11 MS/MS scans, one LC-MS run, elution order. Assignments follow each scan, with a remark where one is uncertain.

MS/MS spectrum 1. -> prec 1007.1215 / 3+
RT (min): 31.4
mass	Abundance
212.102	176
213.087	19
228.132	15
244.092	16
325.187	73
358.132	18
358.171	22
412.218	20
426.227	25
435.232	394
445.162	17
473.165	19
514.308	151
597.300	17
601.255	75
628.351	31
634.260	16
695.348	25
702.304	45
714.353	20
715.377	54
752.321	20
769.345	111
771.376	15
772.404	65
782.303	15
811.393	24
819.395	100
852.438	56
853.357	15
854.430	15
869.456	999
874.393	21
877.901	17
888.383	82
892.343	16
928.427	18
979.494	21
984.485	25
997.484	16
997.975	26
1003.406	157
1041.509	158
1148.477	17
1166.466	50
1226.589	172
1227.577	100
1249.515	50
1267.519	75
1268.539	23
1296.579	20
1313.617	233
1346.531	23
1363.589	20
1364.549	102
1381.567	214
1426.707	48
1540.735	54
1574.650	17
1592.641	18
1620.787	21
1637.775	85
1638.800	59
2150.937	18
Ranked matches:
* KNDQDTWDYTNPNLSGQGDPGSNPNKR via the M+1 peak	very likely
From protein: Heterogeneous nuclear ribonucleoprotein L (HNRNPL, P14866); Order not fixed by the main ion series: K1-D3, Q4-D5, G16-Q17, P24-R27
Annotated peaks: 212.102 -> NP internal, 213.087 -> DP internal, 228.132 -> NL internal, 244.092 -> DQ internal, 325.187 -> PNL internal, 358.132 -> NDQ internal, 358.171 -> b3, 412.218 -> PNLS internal, 426.227 -> y8-H2O^2+, 435.232 -> y8^2+, 473.165 -> NDQD internal, 514.308 -> y4, 597.300 -> PNLSGQ internal, 601.255 -> b5, 628.351 -> y5, 634.260 -> b10^2+, 702.304 -> b6, 715.377 -> y6, 772.404 -> y7, 819.395 -> y16^2+, 852.438 -> y8-NH3, 869.456 -> y8, 888.383 -> b7, 984.485 -> y9, 1003.406 -> b8, 1041.509 -> y10, 1148.477 -> b9-H2O, 1166.466 -> b9, 1226.589 -> y12, 1249.515 -> b10-H2O, 1267.519 -> b10, 1296.579 -> y13-NH3, 1313.617 -> y13, 1364.549 -> b11-NH3, 1381.567 -> b11, 1426.707 -> y14, 1540.735 -> y15, 1574.650 -> b13-H2O, 1592.641 -> b13, 1620.787 -> y16-NH3, 1637.775 -> y16

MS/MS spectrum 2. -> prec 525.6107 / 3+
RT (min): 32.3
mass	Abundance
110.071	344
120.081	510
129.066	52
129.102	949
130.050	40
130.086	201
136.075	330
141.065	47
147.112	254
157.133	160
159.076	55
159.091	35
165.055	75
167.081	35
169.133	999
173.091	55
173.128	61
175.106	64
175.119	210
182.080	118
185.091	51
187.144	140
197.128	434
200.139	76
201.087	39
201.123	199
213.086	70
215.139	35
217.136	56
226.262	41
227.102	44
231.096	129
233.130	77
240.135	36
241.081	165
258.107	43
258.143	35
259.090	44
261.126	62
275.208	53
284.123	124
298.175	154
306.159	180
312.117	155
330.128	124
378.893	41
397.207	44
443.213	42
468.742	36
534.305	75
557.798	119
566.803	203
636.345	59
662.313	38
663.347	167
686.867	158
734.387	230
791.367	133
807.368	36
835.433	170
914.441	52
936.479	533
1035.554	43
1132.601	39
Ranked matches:
* EEALPVTTAEGMAKK	very likely
From protein: Histone H1.10 (H1-10, Q92522); Order not fixed by the main ion series: G11-A13
Annotated peaks: 129.102 -> y1-H2O, 130.086 -> y1-NH3, 147.112 -> y1, 231.096 -> a2, 241.081 -> b2-H2O, 258.107 -> AEG internal, 259.090 -> b2, 275.208 -> y2, 298.175 -> PVT internal, 312.117 -> b3-H2O, 330.128 -> b3, 443.213 -> b4, 468.742 -> y9^2+, 534.305 -> y5, 557.798 -> y11-H2O^2+, 566.803 -> y11^2+, 663.347 -> y6, 734.387 -> y7, 835.433 -> y8, 936.479 -> y9, 1035.554 -> y10, 1132.601 -> y11

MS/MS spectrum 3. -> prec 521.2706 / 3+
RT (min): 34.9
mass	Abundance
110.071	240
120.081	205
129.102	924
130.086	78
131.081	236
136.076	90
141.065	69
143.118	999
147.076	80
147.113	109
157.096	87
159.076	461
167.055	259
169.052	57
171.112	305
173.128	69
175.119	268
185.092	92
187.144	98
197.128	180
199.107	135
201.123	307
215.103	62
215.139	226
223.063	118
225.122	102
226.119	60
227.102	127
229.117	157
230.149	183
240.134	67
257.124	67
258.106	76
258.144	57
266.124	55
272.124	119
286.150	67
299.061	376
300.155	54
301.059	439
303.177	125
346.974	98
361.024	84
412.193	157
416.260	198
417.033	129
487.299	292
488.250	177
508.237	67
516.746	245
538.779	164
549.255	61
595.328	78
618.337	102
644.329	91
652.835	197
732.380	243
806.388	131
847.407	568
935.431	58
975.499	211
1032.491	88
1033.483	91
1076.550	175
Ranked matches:
* TGVDLTKDNMALQR	near certain
From protein: Stress-70 protein, mitochondrial (HSPA9, P38646); Order not fixed by the main ion series: T1-G2, D4-L5
Annotated peaks: 131.081 -> a2, 141.065 -> b2-H2O, 159.076 -> b2, 175.119 -> y1, 230.149 -> a3, 240.134 -> b3-H2O, 258.144 -> b3, 272.124 -> GVD internal, 286.150 -> y2-NH3, 303.177 -> y2, 416.260 -> y3, 487.299 -> y4, 488.250 -> y8^2+, 538.779 -> y9^2+, 618.337 -> y5, 652.835 -> y11^2+, 732.380 -> y6, 847.407 -> y7, 975.499 -> y8, 1076.550 -> y9

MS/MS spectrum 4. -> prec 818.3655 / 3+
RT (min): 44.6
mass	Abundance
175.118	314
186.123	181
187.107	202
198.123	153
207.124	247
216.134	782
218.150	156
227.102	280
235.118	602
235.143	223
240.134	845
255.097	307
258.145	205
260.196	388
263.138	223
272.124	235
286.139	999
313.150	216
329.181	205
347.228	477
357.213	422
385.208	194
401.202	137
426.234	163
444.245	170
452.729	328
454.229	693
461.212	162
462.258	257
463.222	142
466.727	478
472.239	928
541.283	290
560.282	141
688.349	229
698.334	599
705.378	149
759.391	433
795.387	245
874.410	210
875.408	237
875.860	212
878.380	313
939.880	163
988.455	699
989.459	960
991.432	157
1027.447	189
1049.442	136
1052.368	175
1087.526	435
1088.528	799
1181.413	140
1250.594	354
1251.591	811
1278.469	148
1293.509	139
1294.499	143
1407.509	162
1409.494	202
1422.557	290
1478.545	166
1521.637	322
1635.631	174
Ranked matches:
* (ac)-TEKAPEPHVEEDDDDELDSKL	near certain
From protein: Rho GDP-dissociation inhibitor 2 (ARHGDIB, P52566); Order not fixed by the main ion series: T1-K3, P5-E6, V9-E16, K20-L21
Annotated peaks: 255.097 -> b2-H2O, 260.196 -> y2, 329.181 -> EKA internal, 347.228 -> y3, 401.202 -> b3, 426.234 -> EKAP internal, 444.245 -> y4-H2O, 454.229 -> b4-H2O, 461.212 -> PEPH internal, 462.258 -> y4, 466.727 -> b8^2+, 472.239 -> b4, 560.282 -> PEPHV internal, 698.334 -> b6, 795.387 -> b7, 878.380 -> y15^2+, 939.880 -> b16^2+, 991.432 -> y17^2+, 1521.637 -> y13

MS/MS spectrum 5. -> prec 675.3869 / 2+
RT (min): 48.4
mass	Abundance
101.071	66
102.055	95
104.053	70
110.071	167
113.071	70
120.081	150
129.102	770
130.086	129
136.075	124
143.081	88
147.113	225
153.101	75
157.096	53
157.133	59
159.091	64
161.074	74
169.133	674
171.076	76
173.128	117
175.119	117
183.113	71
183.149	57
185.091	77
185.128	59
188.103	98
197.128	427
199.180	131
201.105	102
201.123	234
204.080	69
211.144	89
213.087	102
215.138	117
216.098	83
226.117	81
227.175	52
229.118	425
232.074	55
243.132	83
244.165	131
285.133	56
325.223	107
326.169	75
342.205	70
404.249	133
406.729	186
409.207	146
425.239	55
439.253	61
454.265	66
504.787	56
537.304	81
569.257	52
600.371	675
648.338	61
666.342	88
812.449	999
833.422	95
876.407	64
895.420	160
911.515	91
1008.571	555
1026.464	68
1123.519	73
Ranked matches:
* LDIPVPDPVKEK	near certain
From protein: Proteasome activator complex subunit 1 (PSME1, Q06323); Order not fixed by the main ion series: L1-D2, P6-D7, P8-V9, K10-E11
Annotated peaks: 102.055 -> immonium E, 129.102 -> y1-H2O, 130.086 -> y1-NH3, 147.113 -> y1, 201.123 -> a2, 229.118 -> b2, 325.223 -> PVK internal, 326.169 -> DIP internal, 342.205 -> b3, 404.249 -> y3, 406.729 -> y7^2+, 409.207 -> PVPD internal, 425.239 -> DIPV internal, 439.253 -> b4, 454.265 -> PVKE internal, 504.787 -> y9^2+, 537.304 -> PDPVK internal, 600.371 -> y5, 666.342 -> PDPVKE internal, 812.449 -> y7, 911.515 -> y8, 1008.571 -> y9

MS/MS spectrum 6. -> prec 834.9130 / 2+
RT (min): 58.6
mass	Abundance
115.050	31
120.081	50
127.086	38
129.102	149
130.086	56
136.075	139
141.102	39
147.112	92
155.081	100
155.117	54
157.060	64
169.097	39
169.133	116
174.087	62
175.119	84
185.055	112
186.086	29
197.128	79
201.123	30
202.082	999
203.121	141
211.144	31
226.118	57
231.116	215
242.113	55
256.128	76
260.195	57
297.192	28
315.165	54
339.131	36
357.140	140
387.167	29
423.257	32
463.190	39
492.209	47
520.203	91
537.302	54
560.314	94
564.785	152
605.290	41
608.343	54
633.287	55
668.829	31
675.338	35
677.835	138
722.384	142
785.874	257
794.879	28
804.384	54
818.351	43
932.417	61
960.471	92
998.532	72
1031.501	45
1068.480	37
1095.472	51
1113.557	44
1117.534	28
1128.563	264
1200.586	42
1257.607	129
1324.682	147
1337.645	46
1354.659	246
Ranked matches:
* SNIPGSDYINANYIK	near certain
From protein: Tyrosine-protein phosphatase non-receptor type 6 (PTPN6, P29350); Order not fixed by the main ion series: S1-N2, Y8-I9
Annotated peaks: 127.086 -> PG-CO internal, 129.102 -> y1-H2O, 130.086 -> y1-NH3, 136.075 -> immonium Y, 147.112 -> y1, 155.081 -> PG internal, 174.087 -> a2, 185.055 -> b2-NH3, 186.086 -> NA internal, 202.082 -> b2, 211.144 -> IP internal, 242.113 -> PGS internal, 260.195 -> y2, 315.165 -> b3, 357.140 -> PGSD internal, 423.257 -> y3, 463.190 -> NANY internal, 520.203 -> PGSDY internal, 537.302 -> y4, 608.343 -> y5, 633.287 -> PGSDYI internal, 668.829 -> y12-H2O^2+, 677.835 -> y12^2+, 722.384 -> y6, 998.532 -> y8, 1113.557 -> y9, 1200.586 -> y10, 1257.607 -> y11, 1337.645 -> y12-NH3, 1354.659 -> y12

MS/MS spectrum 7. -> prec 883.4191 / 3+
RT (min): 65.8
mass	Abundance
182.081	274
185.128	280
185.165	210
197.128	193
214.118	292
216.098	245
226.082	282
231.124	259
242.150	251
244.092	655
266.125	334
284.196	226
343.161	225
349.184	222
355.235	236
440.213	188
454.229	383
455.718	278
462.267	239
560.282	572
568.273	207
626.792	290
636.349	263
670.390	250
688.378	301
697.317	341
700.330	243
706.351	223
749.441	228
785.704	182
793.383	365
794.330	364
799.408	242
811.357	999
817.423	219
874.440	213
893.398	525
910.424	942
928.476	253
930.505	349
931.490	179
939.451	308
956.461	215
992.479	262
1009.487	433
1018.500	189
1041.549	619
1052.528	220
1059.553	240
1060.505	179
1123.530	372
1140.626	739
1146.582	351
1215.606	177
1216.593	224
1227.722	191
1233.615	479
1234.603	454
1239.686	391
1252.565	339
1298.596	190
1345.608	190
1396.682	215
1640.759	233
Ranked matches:
* (pyro)-QVKDNENVVNEYSSELEKHQLY	near certain
From protein: Fibrinogen beta chain (FGB, P02675); Order not fixed by the main ion series: Q1-D4, H19-L21
Annotated peaks: 182.081 -> y1, 214.118 -> NV internal, 216.098 -> NE-CO internal, 226.082 -> NE-H2O internal, 242.150 -> QL internal, 244.092 -> NE internal, 266.125 -> HQ internal, 343.161 -> ENV internal, 454.229 -> b4, 455.718 -> b8^2+, 560.282 -> y4, 568.273 -> b5, 626.792 -> b11^2+, 688.378 -> y5, 697.317 -> b6, 794.330 -> b7-NH3, 799.408 -> y6-H2O, 811.357 -> b7, 817.423 -> y6, 893.398 -> b8-NH3, 910.424 -> b8, 930.505 -> y7, 992.479 -> b9-NH3, 1009.487 -> b9, 1041.549 -> y8-H2O, 1059.553 -> y8, 1123.530 -> b10, 1146.582 -> y9, 1215.606 -> y10-H2O, 1216.593 -> y10-NH3, 1233.615 -> y10, 1252.565 -> b11, 1396.682 -> y11

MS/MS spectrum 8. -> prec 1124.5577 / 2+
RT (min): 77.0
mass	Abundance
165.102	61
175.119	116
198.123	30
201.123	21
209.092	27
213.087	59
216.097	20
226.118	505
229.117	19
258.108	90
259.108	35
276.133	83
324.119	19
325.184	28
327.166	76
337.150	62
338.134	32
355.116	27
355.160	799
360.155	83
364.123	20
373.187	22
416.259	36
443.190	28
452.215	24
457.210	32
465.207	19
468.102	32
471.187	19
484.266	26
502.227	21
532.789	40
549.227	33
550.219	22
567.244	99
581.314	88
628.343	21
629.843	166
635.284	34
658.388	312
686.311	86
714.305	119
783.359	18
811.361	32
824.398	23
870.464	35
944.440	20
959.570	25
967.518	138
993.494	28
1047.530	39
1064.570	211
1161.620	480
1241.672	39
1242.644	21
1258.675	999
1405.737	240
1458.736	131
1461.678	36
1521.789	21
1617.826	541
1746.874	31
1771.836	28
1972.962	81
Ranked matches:
* FQPQEPDFPPPPPDLEQLR via the M+1 peak	likely
* FQPQ(deam)EPDFPPPPPDLEQLR	long shot
From protein: Vinculin (VCL, P18206)
Annotated peaks, taking the likeliest candidate: 175.119 -> y1, 198.123 -> QP-CO internal, 201.123 -> DL-CO internal, 213.087 -> PD internal, 226.118 -> QP internal, 229.117 -> DL internal, 258.108 -> QE internal, 259.108 -> b2-NH3, 276.133 -> b2, 337.150 -> PQE-H2O internal, 355.160 -> PQE internal, 360.155 -> PDF internal, 373.187 -> b3, 416.259 -> y3, 452.215 -> PQEP internal, 457.210 -> PDFP internal, 532.789 -> y9^2+, 581.314 -> y10^2+, 629.843 -> y11^2+, 658.388 -> y5, 714.305 -> PQEPDF internal, 870.464 -> y7, 967.518 -> y8, 1064.570 -> y9, 1161.620 -> y10, 1258.675 -> y11, 1405.737 -> y12, 1617.826 -> y14, 1746.874 -> y15

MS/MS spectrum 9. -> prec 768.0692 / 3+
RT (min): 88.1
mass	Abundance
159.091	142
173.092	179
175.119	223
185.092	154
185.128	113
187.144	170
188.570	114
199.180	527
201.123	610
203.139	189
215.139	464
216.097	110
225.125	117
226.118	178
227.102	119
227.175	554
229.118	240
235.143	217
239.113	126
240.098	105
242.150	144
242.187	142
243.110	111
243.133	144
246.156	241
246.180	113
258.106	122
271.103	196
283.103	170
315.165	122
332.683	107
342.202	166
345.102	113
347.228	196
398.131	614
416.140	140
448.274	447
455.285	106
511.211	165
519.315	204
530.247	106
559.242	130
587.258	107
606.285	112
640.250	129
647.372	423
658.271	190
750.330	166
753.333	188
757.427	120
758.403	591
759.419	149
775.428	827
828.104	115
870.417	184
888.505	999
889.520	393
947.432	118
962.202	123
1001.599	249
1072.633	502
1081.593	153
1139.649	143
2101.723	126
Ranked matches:
* EGNDIELVSNSAALIQQATTVK via the M+1 peak	very likely
From protein: Large ribosomal subunit protein uL6 (RPL9, P32969); Order not fixed by the main ion series: E1-D4, I5-E6, L7-V8, S9-A12, V21-K22
Annotated peaks: 173.092 -> AT internal, 185.128 -> AL internal, 199.180 -> LI-CO internal, 201.123 -> TV internal, 215.139 -> IE-CO internal, 225.125 -> IE-H2O internal, 227.175 -> LI internal, 229.118 -> DI internal, 242.150 -> IQ internal, 243.133 -> IE internal, 246.180 -> y2, 283.103 -> b3-H2O, 342.202 -> ELV internal, 347.228 -> y3, 398.131 -> b4-H2O, 416.140 -> b4, 448.274 -> y4, 455.285 -> IELV internal, 511.211 -> b5-H2O, 519.315 -> y5, 640.250 -> b6-H2O, 647.372 -> y6, 658.271 -> b6, 753.333 -> b7-H2O, 757.427 -> y7-H2O, 758.403 -> y7-NH3, 775.428 -> y7, 870.417 -> b8, 888.505 -> y8, 1001.599 -> y9, 1072.633 -> y10

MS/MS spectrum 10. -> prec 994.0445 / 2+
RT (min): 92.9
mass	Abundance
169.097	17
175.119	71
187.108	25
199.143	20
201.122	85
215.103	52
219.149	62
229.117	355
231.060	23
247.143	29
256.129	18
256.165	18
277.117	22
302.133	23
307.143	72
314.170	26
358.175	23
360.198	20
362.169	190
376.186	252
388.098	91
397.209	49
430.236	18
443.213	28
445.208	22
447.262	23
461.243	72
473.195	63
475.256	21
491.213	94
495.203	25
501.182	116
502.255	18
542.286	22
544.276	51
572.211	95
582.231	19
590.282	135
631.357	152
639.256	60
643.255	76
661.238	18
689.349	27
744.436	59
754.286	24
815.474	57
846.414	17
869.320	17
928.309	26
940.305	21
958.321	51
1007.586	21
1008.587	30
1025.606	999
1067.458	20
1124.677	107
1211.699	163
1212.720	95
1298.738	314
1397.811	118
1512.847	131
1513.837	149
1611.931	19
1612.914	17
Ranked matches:
* VEFVDVSSVPLAIGLTGQR	near certain
From protein: RNA-binding protein 39 (RBM39, Q14498); Order not fixed by the main ion series: V1-E2, P10-L11, G14-L15, G17-Q18
Annotated peaks: 169.097 -> VS-H2O internal, 175.119 -> y1, 187.108 -> VS internal, 201.122 -> a2, 215.103 -> VD internal, 219.149 -> FV-CO internal, 229.117 -> b2, 247.143 -> FV internal, 277.117 -> EF internal, 302.133 -> DVS internal, 314.170 -> VDV internal, 358.175 -> b3-H2O, 360.198 -> y3, 362.169 -> FVD internal, 376.186 -> b3, 447.262 -> a4, 461.243 -> y4, 475.256 -> b4, 491.213 -> EFVD internal, 590.282 -> b5, 631.357 -> y6, 689.349 -> b6, 744.436 -> y7, 815.474 -> y8, 1007.586 -> y10-H2O, 1008.587 -> y10-NH3, 1025.606 -> y10, 1124.677 -> y11, 1211.699 -> y12, 1298.738 -> y13, 1397.811 -> y14, 1512.847 -> y15, 1513.837 -> y15 isotope

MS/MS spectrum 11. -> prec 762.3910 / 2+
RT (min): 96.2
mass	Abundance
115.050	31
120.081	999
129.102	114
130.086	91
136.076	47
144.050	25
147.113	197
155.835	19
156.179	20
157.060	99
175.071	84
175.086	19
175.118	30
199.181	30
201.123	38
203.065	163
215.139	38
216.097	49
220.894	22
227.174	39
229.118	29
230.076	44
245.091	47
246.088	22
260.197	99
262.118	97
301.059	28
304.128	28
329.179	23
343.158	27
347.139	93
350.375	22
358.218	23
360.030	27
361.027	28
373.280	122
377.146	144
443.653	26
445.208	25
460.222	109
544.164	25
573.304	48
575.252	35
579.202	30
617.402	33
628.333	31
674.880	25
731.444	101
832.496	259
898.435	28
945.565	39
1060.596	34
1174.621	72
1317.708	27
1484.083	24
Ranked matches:
* SDFNDITNMLLLK	near certain
From protein: DNA-dependent protein kinase catalytic subunit (PRKDC, P78527); Order not fixed by the main ion series: S1-D2, F3-N4, M9-L10
Annotated peaks: 120.081 -> immonium F, 129.102 -> y1-H2O, 130.086 -> y1-NH3, 147.113 -> y1, 175.071 -> a2, 199.181 -> LL-CO internal, 201.123 -> DI-CO internal, 203.065 -> b2, 215.139 -> IT internal, 216.097 -> TN internal, 227.174 -> LL internal, 229.118 -> DI internal, 230.076 -> ND internal, 246.088 -> NM internal, 260.197 -> y2, 262.118 -> FN internal, 329.179 -> ITN internal, 343.158 -> NDI internal, 347.139 -> TNM internal, 373.280 -> y3, 377.146 -> DFN internal, 460.222 -> ITNM internal, 579.202 -> b5, 617.402 -> y5, 731.444 -> y6, 832.496 -> y7, 945.565 -> y8, 1060.596 -> y9

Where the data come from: Taxon: Homo sapiens. Sample conditions: clinical group: rheumatoid arthritis; material: CD4+ T cells; treatment: tocilizumab; time: 4 months; method: LC-MS/MS Q Exactive. Fragmentation was done with HCD.